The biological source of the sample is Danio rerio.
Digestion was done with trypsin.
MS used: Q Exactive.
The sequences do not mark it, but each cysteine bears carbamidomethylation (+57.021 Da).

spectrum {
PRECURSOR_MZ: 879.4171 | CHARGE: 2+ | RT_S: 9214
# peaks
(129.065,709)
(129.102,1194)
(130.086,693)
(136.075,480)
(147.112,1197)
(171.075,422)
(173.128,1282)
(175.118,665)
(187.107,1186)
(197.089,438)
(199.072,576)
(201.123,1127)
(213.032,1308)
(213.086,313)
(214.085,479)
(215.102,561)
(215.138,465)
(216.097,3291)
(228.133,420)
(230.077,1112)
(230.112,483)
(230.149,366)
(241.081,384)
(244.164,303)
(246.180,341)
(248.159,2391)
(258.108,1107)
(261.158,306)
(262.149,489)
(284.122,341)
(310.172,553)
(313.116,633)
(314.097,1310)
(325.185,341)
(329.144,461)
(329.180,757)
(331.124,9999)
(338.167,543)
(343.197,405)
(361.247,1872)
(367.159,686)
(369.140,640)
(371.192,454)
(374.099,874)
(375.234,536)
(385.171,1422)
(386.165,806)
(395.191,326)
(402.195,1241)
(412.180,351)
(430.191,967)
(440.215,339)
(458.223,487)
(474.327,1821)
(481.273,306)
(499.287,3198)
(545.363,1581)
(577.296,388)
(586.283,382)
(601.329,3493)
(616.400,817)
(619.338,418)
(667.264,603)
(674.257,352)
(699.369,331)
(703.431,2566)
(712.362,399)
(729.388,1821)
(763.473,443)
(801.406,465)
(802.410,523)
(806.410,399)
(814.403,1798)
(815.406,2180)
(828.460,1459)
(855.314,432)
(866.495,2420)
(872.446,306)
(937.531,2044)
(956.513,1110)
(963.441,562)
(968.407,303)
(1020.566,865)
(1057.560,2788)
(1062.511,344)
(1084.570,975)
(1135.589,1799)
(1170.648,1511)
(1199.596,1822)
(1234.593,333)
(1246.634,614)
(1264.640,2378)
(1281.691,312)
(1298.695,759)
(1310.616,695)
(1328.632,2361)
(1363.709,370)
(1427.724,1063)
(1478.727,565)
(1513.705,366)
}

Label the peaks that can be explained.
y1 +K (147.112) | y2 +T (248.159) | y3 +L (361.247) | y4 +L (474.327) | y5 +A (545.363) | y6 +A (616.400) | y7 +S (703.431) | y8 +Y (866.495) | y9 +A (937.531) | y10 +M(ox) (1084.570) | y11 +D (1199.596) | y12 +E (1328.632) | b2 +TN (216.097) | b3 +D (331.124) | b4 +V (430.191) | b6 +ED (674.257) | y1-H2O (129.102) | y1-NH3 (130.086) | y2-H2O (230.149) | y10-CH4SO (1020.566) | y11-CH4SO (1135.589) | y12-CH4SO (1264.640) | y12-H2O (1310.616) | y13-CH4SO (1363.709) | y14-CH4SO (1478.727) | b2-NH3 (199.072) | b3-H2O (313.116) | b3-NH3 (314.097) | b4-H2O (412.180) | a4 (402.195) | int(DV-CO) (187.107) | int(DV) (215.102) | int(LT) (215.138) | int(ND) (230.077) | int(SAA) (230.112) | int(NDV) (329.144) | int(SAAL) (343.197) | Y immonium (136.075)

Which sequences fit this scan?
TNDVEDM(ox)AYSAALLTK
Confidence: 99%

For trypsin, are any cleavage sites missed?
None were missed.

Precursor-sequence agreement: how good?
The computed m/z is 879.4167; the error is therefore +0.4 ppm.

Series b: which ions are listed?
b2, b3, b4 and b6.